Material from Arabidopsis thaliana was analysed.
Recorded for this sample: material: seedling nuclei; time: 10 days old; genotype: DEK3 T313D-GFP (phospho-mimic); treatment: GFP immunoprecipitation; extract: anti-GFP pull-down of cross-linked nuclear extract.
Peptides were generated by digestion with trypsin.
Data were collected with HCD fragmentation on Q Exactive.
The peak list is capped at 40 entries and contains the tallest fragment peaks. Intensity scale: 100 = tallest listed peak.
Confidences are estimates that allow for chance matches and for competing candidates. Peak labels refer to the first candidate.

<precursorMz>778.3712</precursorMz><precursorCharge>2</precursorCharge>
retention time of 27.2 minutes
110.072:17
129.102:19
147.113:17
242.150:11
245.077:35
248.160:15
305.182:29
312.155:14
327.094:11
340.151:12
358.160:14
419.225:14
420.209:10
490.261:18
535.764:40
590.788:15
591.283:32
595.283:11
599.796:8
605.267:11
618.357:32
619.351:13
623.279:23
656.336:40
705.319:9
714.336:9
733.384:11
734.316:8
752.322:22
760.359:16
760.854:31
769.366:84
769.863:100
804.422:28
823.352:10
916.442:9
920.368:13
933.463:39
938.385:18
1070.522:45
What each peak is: 147.113 -> y1 +K, 248.160 -> y2 +T, 305.182 -> y3 +G, 419.225 -> y4 +N, 490.261 -> y5 +A, 618.357 -> y6 +K, 733.384 -> y7 +D, 804.422 -> y8 +A, 933.463 -> y9 +E, 1070.522 -> y10 +H, 535.764 -> y10++, 599.796 -> y11++ +Q, 656.336 -> y12++ +I, 245.077 -> b2 +ED, 358.160 -> b3 +I, 623.279 -> b5 +QH, 752.322 -> b6 +E, 823.352 -> b7 +A, 938.385 -> b8 +D, 705.319 -> b13++, 129.102 -> y1-H2O, 916.442 -> y9-NH3, 590.788 -> y11-H2O++, 591.283 -> y11-NH3++, 340.151 -> b3-H2O, 605.267 -> b5-H2O, 734.316 -> b6-H2O, 920.368 -> b8-H2O, 595.283 -> a5, 769.366 -> parent-H2O++, 769.863 -> parent-NH3++, 242.150 -> int. IQ, 110.072 -> imm. H
Sequence: EDIQHEADKANGTK (firm)
Formula: C63H102N20O26
Monoisotopic mass: 1554.7274 Da
Share of listed intensity explained: 89%
Backbone bonds with an ion: 12 of 13
Precursor neutral mass: 1554.728 Da